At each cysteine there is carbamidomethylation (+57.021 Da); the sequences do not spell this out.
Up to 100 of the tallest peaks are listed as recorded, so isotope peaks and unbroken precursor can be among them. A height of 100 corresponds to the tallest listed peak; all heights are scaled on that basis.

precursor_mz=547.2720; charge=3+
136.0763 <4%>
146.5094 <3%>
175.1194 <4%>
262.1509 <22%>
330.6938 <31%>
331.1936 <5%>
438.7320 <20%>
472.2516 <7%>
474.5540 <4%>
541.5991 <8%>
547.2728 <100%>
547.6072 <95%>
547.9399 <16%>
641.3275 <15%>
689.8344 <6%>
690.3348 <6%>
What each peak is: [(136.0763, "Imm-Y"), (175.1194, "y1"), (262.1509, "y2"), (330.6938, "y5(2+)"), (331.1936, "y5(2+) isotope"), (438.7320, "y7(2+)"), (472.2516, "b4"), (541.5991, "p-NH3(3+)"), (547.2728, "p(3+)"), (547.6072, "p(3+) isotope"), (547.9399, "p(3+) 2nd isotope"), (641.3275, "y10(2+)"), (689.8344, "b11(2+)"), (690.3348, "b11(2+) isotope")]
Peptide candidates:
#1 RSDLYESELRESR	near certain
Modified residues: none
Theoretical neutral mass: 1638.7962 Da
Backbone bonds with an ion: 6 of 12
Source protein: Citron Rho-interacting kinase (CIT, O14578)
Location: 581-593
Organism: Homo sapiens
Residues the ladder does not order: R1-D3, Y5-E6, S7-E8, L9-E11

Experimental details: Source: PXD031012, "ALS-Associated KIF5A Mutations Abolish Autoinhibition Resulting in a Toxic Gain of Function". Species: Homo sapiens. Experimental condition: strain: SK-N-AS; material: cell lysate; treatment: anti-V5 immunoprecipitation; time: 24 h after transfection; extract: V5 immunoprecipitate eluate; method: nanoLC C18, positive mode, DDA, Q Exactive. Proteolysis was carried out with trypsin.